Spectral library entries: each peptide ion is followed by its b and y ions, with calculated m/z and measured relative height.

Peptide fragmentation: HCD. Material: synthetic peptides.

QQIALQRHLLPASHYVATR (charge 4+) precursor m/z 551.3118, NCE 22
175.119 5 y1
257.124 34 b2
305.171 6 y5^2
347.204 17 y3
370.208 6 b3
373.701 21 y6^2
417.217 5 y7^2
446.272 44 y4
501.262 42 y9^2
531.971 37 b14^3
544.820 6 b9^2
550.306 12 y14^3
557.804 14 y10^2
586.325 21 b15^3
588.001 26 y15^3
601.362 11 b10^2
609.336 47 y5
611.680 58 y16^3
614.346 10 y11^2
619.348 13 b16^3
649.374 100 y17^3
682.875 5 y12^2
692.060 6 y18^3
746.394 4 y6
797.452 5 b14^2

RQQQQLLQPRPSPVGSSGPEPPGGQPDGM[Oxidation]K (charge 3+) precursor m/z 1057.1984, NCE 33
147.113 6 y1
285.167 1 b2
294.148 4 y2
335.175 1 b5^2
351.170 23 y3
413.226 1 b3
448.259 1 b7^2
466.197 1 y4
563.249 31 y5
638.865 7 b10^2
669.343 1 b5
691.308 1 y6
730.908 2 b12^2
748.329 2 y7
782.427 2 b6
805.351 2 y8
828.968 4 b14^2
857.479 3 b15^2
895.511 3 b7
900.995 3 b16^2
902.404 4 y9
944.511 4 b17^2
973.022 9 b18^2
999.456 24 y10
1021.548 4 b19^2
1023.569 6 b8
1025.487 1 y21^2
1086.069 100 b20^2
1134.596 7 b21^2
1183.122 1 b22^2
1211.633 5 b23^2
1225.552 1 y12
1240.144 8 b24^2
1304.173 33 b25^2
1410.213 19 b27^2
1438.724 3 b28^2

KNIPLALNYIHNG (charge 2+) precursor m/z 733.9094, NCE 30
243.145 19 b2
327.141 55 y3
356.229 94 b3
556.298 19 y10^2
639.372 17 b11^2
696.393 46 b12^2
830.416 14 y7
901.453 21 y8
1111.589 100 y10
1140.678 19 b10
1338.716 30 y12

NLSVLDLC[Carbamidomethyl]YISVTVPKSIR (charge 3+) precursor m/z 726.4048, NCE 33
175.119 26 y1
228.134 45 b2
315.166 11 b3
600.383 62 y5
711.892 10 y12^2
768.434 11 y13^2
800.499 52 y7
825.948 11 y14^2
882.490 23 y15^2
899.567 16 y8
932.024 7 y16^2
975.540 43 y17^2
986.599 100 y9
1099.683 45 y10
1262.747 25 y11
1422.777 22 y12

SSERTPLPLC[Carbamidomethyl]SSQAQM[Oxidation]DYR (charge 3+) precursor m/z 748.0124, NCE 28
175.071 1 b2
175.119 8 y1
329.661 1 b6^2
338.182 13 y2
364.655 2 y5^2
386.203 8 b7^2
400.174 2 y6^2
434.730 40 b8^2
453.209 8 y3
460.215 2 b4
464.203 2 y7^2
491.272 11 b9^2
507.719 2 y8^2
551.235 2 y9^2
561.263 7 b5
571.287 15 b10^2
600.245 15 y4
614.803 6 b11^2
631.250 8 y10^2
658.315 4 b6
658.319 4 b12^2
722.348 6 b13^2
728.303 33 y5
736.319 32 y12^2
757.867 9 b14^2
771.400 100 b7
799.340 38 y6
927.399 16 y7
981.536 34 b9
1014.431 16 y8
1034.483 2 y17^2
1101.463 25 y9
1141.567 8 b10
1228.599 4 b11
1261.494 12 y10
1315.631 1 b12
1374.578 2 y11

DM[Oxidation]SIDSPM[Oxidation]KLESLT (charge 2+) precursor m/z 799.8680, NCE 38
120.066 12 y1
233.150 14 y2
263.070 100 b2
350.102 50 b3
463.186 4 b4
519.218 1 b9^2
578.213 4 b5
625.321 2 y11^2
665.245 5 b6
690.403 7 y6
909.333 3 b8
934.491 4 y8
1021.523 2 y9
1037.428 2 b9
1136.550 2 y10
1279.554 2 b11

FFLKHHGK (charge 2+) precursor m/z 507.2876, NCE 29
147.113 85 y1
204.134 26 y2
295.144 49 b2
341.193 44 y3
360.219 37 y6^2
433.753 57 y7^2
719.431 100 y6

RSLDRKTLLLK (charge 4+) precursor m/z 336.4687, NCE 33
147.113 100 y1
187.144 11 y3^2
243.686 1 y4^2
244.140 30 b2
260.197 66 y2
286.503 7 b7^3
314.680 25 b5^2
324.198 3 b8^3
357.224 15 b3
358.257 3 y6^2
373.281 24 y3
378.727 54 b6^2
429.251 18 b7^2
436.308 1 y7^2
485.793 21 b8^2
486.365 5 y4
493.821 1 y8^2
542.335 8 b9^2
628.353 6 b5